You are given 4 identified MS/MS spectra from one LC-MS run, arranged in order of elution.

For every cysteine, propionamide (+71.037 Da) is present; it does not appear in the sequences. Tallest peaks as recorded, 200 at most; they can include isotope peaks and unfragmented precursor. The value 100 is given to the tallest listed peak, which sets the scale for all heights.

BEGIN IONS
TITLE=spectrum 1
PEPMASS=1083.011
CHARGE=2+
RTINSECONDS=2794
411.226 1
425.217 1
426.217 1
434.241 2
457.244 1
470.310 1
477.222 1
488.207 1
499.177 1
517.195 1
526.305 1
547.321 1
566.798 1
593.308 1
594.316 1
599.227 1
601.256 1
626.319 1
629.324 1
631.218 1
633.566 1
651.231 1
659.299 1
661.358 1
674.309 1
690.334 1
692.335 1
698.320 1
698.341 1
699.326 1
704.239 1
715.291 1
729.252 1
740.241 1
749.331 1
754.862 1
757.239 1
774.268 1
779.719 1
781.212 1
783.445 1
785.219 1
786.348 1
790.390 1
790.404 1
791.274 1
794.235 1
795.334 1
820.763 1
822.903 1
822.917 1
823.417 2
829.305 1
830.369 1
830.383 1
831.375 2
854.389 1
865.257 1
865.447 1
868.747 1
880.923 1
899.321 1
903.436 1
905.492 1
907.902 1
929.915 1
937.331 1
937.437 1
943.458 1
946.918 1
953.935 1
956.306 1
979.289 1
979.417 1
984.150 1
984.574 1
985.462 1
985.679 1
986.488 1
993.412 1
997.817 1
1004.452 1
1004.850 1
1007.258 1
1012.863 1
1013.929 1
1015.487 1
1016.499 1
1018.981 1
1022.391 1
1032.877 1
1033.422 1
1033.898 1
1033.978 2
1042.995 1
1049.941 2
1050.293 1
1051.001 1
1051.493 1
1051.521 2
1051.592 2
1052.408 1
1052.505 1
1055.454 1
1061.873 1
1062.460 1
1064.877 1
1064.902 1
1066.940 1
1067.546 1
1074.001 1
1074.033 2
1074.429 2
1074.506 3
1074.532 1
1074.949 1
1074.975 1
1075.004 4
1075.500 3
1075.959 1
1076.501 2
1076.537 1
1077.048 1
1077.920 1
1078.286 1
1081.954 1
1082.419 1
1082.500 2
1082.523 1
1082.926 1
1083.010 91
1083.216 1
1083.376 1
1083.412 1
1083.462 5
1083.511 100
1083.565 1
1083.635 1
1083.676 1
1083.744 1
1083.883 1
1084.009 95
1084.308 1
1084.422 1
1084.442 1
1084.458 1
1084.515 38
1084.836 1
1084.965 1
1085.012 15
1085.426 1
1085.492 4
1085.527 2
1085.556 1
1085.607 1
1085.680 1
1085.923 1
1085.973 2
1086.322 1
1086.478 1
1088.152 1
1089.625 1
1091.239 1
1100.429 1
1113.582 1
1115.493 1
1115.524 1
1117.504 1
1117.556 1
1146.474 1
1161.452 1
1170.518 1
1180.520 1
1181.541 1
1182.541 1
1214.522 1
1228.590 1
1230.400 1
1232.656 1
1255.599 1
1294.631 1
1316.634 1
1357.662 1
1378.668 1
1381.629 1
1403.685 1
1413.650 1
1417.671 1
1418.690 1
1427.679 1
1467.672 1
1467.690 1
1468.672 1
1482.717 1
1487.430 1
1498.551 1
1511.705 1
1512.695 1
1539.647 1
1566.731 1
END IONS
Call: VPNNCVSSIENM(+15.99)ENISTAR
Assignment confidence: 0.90
Close rivals: none found
Formula: C86H145N27O34S2
Backbone bonds with an ion: 9 of 18
Residues whose order the peaks leave open: V1-N4, S7-I9, E10-N11, S16-R19
Peak annotations: p++ = 1083.01, p-NH3++ = 1074.51, y4 = 434.24, b4 = 425.22, y6 = 661.36, p-CH4SO++ = 1051.00, y5 = 547.32, b11 = 1228.59, b6 = 698.34, y7 = 790.40, y8 = 937.44, y13 = 1467.69, b4 13C = 426.22, y10 = 1180.52, b9 = 985.46, y13-CH4SO = 1403.69, p-H2O++ = 1074.00, b8-H2O = 854.39, y14 = 1566.73

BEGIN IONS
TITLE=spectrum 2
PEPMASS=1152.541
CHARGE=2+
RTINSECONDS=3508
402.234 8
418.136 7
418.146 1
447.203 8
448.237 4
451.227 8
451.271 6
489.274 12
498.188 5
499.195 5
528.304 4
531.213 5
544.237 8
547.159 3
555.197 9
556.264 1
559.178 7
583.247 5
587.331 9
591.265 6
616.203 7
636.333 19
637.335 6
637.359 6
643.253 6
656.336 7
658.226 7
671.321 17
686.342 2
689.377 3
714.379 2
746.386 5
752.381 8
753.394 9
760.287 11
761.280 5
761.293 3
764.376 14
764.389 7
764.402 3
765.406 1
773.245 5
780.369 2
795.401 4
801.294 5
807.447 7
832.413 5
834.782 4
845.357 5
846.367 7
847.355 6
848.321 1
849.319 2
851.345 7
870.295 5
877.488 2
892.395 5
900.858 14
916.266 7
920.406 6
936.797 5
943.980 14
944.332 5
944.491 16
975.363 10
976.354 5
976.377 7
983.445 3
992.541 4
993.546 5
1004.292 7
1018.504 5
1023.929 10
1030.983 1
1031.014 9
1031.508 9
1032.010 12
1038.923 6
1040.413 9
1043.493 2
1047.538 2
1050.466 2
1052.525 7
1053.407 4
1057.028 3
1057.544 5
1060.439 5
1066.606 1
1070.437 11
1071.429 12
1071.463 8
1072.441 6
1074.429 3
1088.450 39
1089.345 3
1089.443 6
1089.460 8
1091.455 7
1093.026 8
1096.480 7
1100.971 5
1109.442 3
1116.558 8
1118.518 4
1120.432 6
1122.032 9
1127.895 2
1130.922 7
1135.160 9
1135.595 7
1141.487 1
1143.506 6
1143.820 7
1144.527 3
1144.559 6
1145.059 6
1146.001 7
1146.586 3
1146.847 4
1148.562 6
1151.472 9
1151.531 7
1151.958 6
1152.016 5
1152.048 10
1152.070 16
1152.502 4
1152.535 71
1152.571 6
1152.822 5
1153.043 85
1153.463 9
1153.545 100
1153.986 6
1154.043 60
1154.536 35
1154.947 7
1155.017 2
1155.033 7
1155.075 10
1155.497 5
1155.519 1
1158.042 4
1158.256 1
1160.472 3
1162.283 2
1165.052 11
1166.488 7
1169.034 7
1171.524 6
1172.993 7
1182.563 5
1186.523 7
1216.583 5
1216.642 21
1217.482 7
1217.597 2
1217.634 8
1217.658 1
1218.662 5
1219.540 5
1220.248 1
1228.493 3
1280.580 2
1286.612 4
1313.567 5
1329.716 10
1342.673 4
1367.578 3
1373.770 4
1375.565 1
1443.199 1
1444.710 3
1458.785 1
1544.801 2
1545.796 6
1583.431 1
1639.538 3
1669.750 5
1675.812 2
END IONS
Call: ENCPACSQLPQNIQFSPSAK
Assignment confidence: 0.99
Close rivals: none found
Formula: C97H154N28O33S2
Backbone bonds with an ion: 11 of 19
Residues whose order the peaks leave open: E1-N2, P4-C6, S7-Q8, P10-Q11, P17-K20
Peak annotations: p++ 13C2 = 1153.55, p++ 13C = 1153.04, p++ = 1152.54, p++ 13C3 = 1154.04, b9 = 1088.45, y11 = 1216.64, y6 = 636.33, int(PACSQL) = 671.32, y17++ = 943.98, y5 = 489.27, b9-NH3 = 1071.43, y18++ 13C2 = 1032.01, b9-H2O = 1070.44, b6 = 760.29, y12 = 1329.72, b8 = 975.36, y18++ = 1031.01, y18++ 13C = 1031.51, b9 13C = 1089.46, y4 = 402.23, b3 = 418.14, y7 = 764.39, b9-NH3 13C = 1072.44, y6 13C = 637.34, b11 = 1313.57, y7-H2O = 746.39, b6 13C = 761.29, y14 = 1544.80, y8 = 877.49

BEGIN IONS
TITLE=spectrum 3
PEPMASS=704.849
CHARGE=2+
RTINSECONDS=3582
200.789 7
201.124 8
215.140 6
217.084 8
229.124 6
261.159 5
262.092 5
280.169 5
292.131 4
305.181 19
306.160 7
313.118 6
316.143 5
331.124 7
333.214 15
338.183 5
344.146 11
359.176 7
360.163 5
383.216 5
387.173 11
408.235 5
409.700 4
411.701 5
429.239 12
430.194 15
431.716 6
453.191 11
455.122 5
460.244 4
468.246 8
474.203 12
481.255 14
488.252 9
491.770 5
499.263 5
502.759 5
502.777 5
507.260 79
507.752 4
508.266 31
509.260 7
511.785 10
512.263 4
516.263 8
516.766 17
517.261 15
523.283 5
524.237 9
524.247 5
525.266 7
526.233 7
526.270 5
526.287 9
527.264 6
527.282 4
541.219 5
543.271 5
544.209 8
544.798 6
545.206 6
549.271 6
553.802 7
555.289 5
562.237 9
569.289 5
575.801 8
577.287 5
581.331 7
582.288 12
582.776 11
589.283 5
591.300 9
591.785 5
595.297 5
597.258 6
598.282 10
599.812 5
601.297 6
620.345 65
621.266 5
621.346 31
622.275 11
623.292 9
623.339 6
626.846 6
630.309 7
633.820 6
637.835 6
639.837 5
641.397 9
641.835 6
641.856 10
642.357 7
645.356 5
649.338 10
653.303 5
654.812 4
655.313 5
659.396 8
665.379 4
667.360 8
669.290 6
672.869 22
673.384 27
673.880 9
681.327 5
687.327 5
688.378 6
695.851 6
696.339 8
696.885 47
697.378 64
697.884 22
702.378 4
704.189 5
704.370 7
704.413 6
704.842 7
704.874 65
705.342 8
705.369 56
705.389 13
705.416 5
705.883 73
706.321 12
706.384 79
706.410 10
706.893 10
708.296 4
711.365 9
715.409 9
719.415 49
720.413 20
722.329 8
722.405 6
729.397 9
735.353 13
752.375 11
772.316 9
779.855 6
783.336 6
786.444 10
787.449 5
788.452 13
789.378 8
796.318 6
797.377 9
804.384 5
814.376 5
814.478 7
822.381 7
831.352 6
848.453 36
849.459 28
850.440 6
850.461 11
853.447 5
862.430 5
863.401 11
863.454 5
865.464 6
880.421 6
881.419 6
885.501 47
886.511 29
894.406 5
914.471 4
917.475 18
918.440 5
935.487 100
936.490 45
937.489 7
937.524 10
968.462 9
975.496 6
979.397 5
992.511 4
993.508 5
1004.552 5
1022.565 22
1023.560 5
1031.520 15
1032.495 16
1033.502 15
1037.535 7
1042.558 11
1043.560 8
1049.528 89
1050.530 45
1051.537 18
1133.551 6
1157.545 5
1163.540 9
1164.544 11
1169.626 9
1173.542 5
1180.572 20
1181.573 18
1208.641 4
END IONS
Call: DLMNSEVICSVK
Assignment confidence: 0.99
Close rivals: none found
Formula: C58H101N15O21S2
Backbone bonds with an ion: 8 of 11
Residues whose order the peaks leave open: D1-L2, S10-K12
Peak annotations: y8 = 935.49, y9 = 1049.53, y4 = 507.26, y5 = 620.35, y6 = 719.42, y9 13C = 1050.53, y8 13C = 936.49, y7 = 848.45, y5 13C = 621.35, y4 13C = 508.27, y7 13C = 849.46, y10 = 1180.57, y6 13C = 720.41, y10 13C = 1181.57, y8-H2O = 917.48, y9 13C2 = 1051.54, y9-NH3 = 1032.50, int(NSEV) = 430.19, y3 = 333.21, y9-NH3 13C = 1033.50, y9-H2O = 1031.52, b4 = 474.20, y7 13C2 = 850.46, y10-NH3 13C = 1164.54, y10-NH3 = 1163.54, b7-NH3 = 772.32, y9-H2O++ = 516.26, b5-NH3 = 544.21, y8++ = 468.25, p-NH3++ = 696.34, p++ 13C = 705.34, int(SE) = 217.08, a2 = 201.12, p++ = 704.84, y8 13C2 = 937.49, y9++ = 525.27, int(NSE) = 331.12, int(LMN) = 359.18, b3 = 360.16

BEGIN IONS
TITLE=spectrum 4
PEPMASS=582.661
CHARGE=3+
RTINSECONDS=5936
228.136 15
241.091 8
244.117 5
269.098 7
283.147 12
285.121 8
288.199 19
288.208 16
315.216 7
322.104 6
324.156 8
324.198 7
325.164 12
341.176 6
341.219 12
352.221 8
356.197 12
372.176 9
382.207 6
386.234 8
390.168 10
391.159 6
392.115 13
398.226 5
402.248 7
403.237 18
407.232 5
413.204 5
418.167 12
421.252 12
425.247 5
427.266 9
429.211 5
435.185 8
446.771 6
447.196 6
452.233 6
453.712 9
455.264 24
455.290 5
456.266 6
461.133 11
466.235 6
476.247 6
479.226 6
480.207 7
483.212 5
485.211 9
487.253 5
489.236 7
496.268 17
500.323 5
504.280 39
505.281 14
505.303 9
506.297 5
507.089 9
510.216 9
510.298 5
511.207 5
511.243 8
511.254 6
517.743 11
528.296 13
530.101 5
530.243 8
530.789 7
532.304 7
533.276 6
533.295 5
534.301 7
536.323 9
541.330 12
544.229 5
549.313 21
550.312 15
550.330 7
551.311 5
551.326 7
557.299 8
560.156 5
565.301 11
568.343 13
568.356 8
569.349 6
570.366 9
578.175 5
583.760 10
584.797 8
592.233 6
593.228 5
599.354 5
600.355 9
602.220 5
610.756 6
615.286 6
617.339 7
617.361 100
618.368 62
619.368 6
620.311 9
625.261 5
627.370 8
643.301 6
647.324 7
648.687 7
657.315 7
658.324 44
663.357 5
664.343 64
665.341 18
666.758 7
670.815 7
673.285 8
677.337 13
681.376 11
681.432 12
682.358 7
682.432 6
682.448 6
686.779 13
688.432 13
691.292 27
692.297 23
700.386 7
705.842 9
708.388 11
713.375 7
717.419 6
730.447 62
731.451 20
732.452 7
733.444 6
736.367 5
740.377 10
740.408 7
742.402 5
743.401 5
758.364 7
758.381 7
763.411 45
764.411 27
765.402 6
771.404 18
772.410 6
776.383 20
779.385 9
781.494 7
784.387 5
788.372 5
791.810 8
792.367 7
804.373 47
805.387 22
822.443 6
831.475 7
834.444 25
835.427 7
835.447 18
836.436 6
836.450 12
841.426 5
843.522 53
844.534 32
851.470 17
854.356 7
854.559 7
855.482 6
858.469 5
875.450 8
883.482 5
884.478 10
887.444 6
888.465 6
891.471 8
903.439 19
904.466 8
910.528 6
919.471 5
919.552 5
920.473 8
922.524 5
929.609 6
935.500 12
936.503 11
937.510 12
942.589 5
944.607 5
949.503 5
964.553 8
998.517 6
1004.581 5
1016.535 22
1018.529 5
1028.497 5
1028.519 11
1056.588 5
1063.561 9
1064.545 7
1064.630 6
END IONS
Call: VLEM(+15.99)SDIVLLITDIR
Assignment confidence: 0.99
Close rivals: none found
Formula: C77H136N18O25S
Backbone bonds with an ion: 9 of 14
Residues whose order the peaks leave open: V1-M4, S5-D6, I14-R15
Peak annotations: y5 = 617.36, y6 = 730.45, y5 13C = 618.37, y7 = 843.52, b7 = 804.37, y4 = 504.28, b6 = 691.29, b6 13C = 692.30, b9 = 1016.54, a7 = 776.38, y6 13C = 731.45, y2 = 288.20, b8 = 903.44, y3 = 403.24, y4 13C = 505.28, int(LEM(+15.99)) = 390.17, b7-CH4SO = 740.38, b6-H2O = 673.29, a8 = 875.45, y6 13C2 = 732.45, b4 = 489.24, b9-H2O = 998.52, y5 13C2 = 619.37, y4-NH3 = 487.25, y8 = 942.59, y5-H2O = 599.35
Further peaks fit a co-eluting peptide: LVQNIIQTAVDQFVR/3 at m/z 581.99, with b3 = 341.22, y3 = 421.25, y4 = 549.31, b5 = 568.34, y5 = 664.34, b6 = 681.43, y6 = 763.41, y7 = 834.44, b8 = 910.53

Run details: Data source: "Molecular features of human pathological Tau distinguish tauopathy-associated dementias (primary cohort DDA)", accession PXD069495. The sample was sourced from Homo sapiens. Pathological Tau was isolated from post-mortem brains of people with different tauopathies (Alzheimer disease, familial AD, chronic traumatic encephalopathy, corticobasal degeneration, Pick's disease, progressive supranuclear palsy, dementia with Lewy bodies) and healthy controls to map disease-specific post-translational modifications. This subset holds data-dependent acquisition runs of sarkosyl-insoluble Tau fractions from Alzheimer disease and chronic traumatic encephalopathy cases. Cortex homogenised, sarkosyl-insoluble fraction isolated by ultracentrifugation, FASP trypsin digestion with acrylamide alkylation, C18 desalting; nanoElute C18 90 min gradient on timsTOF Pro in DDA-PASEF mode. Sample details: material: cerebral cortex; clinical group: chronic traumatic encephalopathy; extract: sarkosyl-insoluble fraction. The sample was digested using trypsin. Spectra from timsTOF Pro.